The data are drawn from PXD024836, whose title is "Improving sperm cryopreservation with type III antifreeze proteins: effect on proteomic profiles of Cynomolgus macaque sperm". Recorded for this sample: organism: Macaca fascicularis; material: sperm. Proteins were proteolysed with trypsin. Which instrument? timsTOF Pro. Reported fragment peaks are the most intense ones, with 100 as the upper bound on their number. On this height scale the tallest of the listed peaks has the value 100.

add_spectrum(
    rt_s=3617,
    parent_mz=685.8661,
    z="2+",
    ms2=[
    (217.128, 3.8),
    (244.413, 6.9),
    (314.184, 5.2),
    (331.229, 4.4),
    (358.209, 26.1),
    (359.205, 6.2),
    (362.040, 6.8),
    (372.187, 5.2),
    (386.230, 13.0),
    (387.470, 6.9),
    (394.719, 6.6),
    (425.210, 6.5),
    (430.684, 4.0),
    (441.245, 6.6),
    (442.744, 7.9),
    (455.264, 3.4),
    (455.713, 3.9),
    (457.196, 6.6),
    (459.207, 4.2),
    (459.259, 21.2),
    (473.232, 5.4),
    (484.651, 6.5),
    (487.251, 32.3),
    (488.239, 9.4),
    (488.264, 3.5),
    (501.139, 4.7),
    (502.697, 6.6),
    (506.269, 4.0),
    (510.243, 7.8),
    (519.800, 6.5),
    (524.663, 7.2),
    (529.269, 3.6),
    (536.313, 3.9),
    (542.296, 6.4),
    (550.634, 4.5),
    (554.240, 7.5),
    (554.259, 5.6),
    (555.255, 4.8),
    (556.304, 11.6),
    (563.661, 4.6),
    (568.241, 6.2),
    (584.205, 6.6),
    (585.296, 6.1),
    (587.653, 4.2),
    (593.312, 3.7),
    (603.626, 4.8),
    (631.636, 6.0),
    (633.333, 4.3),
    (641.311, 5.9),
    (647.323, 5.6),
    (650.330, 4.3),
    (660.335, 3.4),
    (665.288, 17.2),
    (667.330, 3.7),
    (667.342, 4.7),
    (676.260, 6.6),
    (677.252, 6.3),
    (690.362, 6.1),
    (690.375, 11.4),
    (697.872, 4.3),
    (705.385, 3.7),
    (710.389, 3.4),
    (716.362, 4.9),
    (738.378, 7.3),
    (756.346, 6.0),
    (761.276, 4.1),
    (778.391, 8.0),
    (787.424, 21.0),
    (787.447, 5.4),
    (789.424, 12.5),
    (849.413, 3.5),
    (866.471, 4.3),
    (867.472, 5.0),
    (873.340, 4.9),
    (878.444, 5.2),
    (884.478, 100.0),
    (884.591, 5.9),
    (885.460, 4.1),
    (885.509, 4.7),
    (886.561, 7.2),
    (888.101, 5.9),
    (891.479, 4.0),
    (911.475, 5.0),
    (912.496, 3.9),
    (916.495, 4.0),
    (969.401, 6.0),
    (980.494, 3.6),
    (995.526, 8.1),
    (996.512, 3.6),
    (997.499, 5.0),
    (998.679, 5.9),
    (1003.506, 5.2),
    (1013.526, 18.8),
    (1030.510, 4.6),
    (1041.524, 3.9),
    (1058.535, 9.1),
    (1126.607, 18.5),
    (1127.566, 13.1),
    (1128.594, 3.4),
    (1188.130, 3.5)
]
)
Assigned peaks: 331.229 (y3 +LAK); 593.312 (y5 +FD); 690.375 (y6 +P); 787.424 (y7 +P); 884.478 (y8 +P); 442.744 (y8++); 1013.526 (y9 +E); 1126.607 (y10 +I); 358.209 (b3 +PFI); 487.251 (b4 +E); 866.471 (y8-H2O); 995.526 (y9-H2O); 996.512 (y9-NH3); 217.128 (a2); 459.259 (a4); 473.232 (internal PFDL); 554.259 (internal PPPFD); 667.342 (internal PPPFDL)
Peptide: PFIEPPPFDLAK (confidence 99%)
Mods: none | Formula: C68H99N13O17 | Theoretical neutral mass: 1369.7282 Da | Matched intensity: 39% | Cleavages seen: 7 of 11 | Neutral mass: 1369.718 Da | Order not shown by the fragments: P1-F2, F8-D9, L10-K12